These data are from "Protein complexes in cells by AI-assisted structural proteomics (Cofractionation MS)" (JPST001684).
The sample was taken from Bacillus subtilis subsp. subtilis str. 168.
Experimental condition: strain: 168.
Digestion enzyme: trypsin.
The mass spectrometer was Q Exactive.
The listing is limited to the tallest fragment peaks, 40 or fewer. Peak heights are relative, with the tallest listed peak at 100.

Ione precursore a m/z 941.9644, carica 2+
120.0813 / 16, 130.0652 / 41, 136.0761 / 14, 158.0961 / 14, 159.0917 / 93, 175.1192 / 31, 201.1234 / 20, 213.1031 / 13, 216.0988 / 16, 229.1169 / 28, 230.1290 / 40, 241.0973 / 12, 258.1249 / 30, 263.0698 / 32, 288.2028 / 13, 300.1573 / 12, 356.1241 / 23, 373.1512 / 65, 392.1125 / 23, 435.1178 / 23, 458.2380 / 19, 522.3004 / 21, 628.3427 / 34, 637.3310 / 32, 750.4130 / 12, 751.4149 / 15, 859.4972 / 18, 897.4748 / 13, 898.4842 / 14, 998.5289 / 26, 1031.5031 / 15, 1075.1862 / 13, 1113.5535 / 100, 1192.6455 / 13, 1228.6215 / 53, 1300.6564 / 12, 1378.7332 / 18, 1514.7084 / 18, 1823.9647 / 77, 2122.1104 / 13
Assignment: M(ox)DEIWFAGIDLGGTTIK
Confidence: 90%
Modified residues: oxidation on M1
Error: -2.1 ppm
Explained intensity: 18%
Cleavages seen: 4 of 16
From protein: Glucokinase (glcK, P54495)
Protein's organism: Bacillus subtilis
Observed mass: 1881.914 Da
Residues the ladder does not order: M1-D2, F6-K17
Interpreted peaks:
mz,ion
1192.65,y12
1378.73,y13
263.07,b2
392.11,b3
120.08,immonium F
159.09,immonium W